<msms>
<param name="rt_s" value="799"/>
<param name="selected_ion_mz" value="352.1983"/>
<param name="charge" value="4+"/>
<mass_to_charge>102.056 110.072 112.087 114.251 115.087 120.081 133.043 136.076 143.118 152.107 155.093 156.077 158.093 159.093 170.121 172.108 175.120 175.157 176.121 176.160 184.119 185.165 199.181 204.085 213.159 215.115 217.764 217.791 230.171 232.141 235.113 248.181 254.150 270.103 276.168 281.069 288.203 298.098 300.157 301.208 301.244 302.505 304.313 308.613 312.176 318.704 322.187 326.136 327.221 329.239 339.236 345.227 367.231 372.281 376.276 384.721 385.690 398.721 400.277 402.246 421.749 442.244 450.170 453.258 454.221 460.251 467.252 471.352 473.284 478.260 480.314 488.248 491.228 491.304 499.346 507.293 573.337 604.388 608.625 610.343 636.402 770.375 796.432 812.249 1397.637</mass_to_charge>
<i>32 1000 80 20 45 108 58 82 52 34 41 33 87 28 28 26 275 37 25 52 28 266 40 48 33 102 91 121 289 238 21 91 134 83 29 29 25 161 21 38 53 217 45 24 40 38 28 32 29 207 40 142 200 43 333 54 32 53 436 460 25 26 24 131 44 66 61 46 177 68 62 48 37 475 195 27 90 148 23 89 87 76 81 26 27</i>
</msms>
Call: (+229.16)-VAVHC(+57.02)HAGLGR (0.99)
Modified residues: a TMT 6/10/11-plex tag on the N-terminus and carbamidomethylation on C5 | Theoretical neutral mass: 1404.7611 Da | Protein: Protein tyrosine phosphatase domain-containing protein 1 (Ptpdc1, A6J6Y8) | Protein positions: 234-244 | Species: Rattus norvegicus
Ion assignments:
110.072 imm(H)
112.087 imm(R-NH3)
133.043 imm(C(cam))
158.093 y1-NH3+
175.120 y1+
176.121 y1+ isotope
215.115 y2-NH3+
230.171 tag ion
232.141 y2+
270.103 int. HC(+57.02)-CO
298.098 int. HC(+57.02)
301.244 a1+
318.704 b4++
329.239 b1+
345.227 y3+
372.281 a2+
385.690 y7++
398.721 b5++
400.277 b2+
402.246 y4+
454.221 y8++
467.252 b6++
471.352 a3+
473.284 y5+
499.346 b3+
610.343 y6+
636.402 b4+
770.375 y7+
796.432 b5+

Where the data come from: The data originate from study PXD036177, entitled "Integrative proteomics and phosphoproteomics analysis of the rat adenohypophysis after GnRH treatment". In terms of species, the sample is from Rattus norvegicus. Recorded for this sample: material: adenohypophysis; multiplexed conditions: negative control and GnRH (gonadorelin) treated. Protease used: trypsin. Measured on Q Exactive HF (HCD).